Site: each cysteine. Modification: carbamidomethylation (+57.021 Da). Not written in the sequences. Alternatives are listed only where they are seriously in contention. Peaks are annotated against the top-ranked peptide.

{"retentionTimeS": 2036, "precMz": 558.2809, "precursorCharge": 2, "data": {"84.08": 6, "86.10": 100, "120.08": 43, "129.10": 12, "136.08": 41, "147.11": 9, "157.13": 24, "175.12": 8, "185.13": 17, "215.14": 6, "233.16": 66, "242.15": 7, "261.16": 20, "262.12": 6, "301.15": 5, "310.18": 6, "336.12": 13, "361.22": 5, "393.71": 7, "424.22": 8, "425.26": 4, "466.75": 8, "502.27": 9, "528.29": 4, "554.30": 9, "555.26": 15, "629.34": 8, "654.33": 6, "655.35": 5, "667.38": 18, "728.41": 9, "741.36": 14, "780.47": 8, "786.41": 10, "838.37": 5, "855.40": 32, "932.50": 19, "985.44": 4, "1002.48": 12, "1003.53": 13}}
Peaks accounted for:
147.11: y1
310.18: y2
424.22: y3
555.26: y4
654.33: y5
741.36: y6
855.40: y7
1002.48: y8
261.16: b2
129.10: y1-H2O
838.37: y7-NH3
985.44: y8-NH3
233.16: a2
262.12: int. FN
84.08: imm. K-NH3
86.10: imm. L/I
120.08: imm. F
136.08: imm. Y
Proposed peptide: IFNSVMNYK, near certain
Mods: none
Formula: C51H78N12O14S
Calculated mass: 1114.5481 Da
Precursor error: -0.8 ppm
Matched intensity: 65%
Cleavages seen: 8 of 8
Protein match: Tr-type G domain-containing protein (PSYICH_LOCUS7220, A0A9P0CXX5)
Location: 286-294
Taxon: Psylliodes chrysocephalus
Order taken from the database: none

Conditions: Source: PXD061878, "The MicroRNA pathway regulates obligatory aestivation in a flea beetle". The specimen is from Psylliodes chrysocephalus. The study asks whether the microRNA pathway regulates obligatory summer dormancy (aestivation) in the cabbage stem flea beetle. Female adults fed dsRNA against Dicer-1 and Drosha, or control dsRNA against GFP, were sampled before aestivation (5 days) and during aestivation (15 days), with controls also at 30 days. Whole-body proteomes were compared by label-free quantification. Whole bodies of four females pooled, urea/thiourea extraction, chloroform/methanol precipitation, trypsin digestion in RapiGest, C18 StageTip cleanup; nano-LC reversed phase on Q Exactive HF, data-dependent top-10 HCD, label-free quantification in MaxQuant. Experimental condition: material: whole body, adult females (pool of 4). Digested with trypsin. Ion dissociation was performed by HCD.